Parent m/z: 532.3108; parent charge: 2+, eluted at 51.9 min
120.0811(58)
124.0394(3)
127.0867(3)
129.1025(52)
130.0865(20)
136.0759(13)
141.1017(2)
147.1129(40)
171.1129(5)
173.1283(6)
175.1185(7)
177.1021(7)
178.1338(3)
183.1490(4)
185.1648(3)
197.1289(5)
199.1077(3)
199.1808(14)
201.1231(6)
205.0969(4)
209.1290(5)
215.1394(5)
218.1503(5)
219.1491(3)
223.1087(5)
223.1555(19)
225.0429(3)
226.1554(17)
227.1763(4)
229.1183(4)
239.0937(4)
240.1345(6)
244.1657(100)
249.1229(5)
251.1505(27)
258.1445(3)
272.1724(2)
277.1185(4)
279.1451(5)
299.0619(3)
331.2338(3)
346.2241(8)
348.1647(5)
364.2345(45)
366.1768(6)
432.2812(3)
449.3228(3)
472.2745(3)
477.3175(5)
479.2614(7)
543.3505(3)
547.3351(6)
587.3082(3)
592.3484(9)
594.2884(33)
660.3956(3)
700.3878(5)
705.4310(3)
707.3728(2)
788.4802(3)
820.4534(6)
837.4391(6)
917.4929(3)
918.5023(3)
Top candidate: IIHIDIDPK
ID confidence: near certain
Modified residues: none; Molecular formula: C49H82N12O14; Monoisotopic mass: 1062.6073 Da; Order not shown by the fragments: none
Peak annotations: y1+ at 147.11; y2+ at 244.17; y4+ at 472.27; y5+ at 587.31; y6+ at 700.39; y7+ at 837.44; b2+ at 227.18; b3+ at 364.23; b4+ at 477.32; b5+ at 592.35; b6+ at 705.43; b7+ at 820.45; b8+ at 917.49; y1-H2O+ at 129.10; y1-NH3+ at 130.09; y2-H2O+ at 226.16; b3-H2O+ at 346.22; a2+ at 199.18; a4+ at 449.32; internal-ID-CO at 201.12; internal-IH-CO at 223.16; internal-ID at 229.12; internal-IH at 251.15; internal-HID at 366.18; internal-IHID at 479.26

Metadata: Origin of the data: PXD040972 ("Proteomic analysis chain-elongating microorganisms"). A chain-elongating enrichment culture dominated by Clostridium kluyveri was grown in batch bioreactors with ethanol as the only substrate (or with added acetate or butyrate) to test whether the catabolic stoichiometry shifts, for example to direct ethanol-to-hexanoate conversion. Whole-cell shotgun proteomics compared biomass from the inoculum with samples taken at the start of later metabolic phases of the ethanol-only batch, each injected in technical replicate. Experimental condition: organism: Clostridium kluyveri-dominated enrichment culture; material: cell pellet; medium: mineral medium. Proteins were digested with trypsin. Spectra were acquired by HCD fragmentation; the instrument was Q Exactive.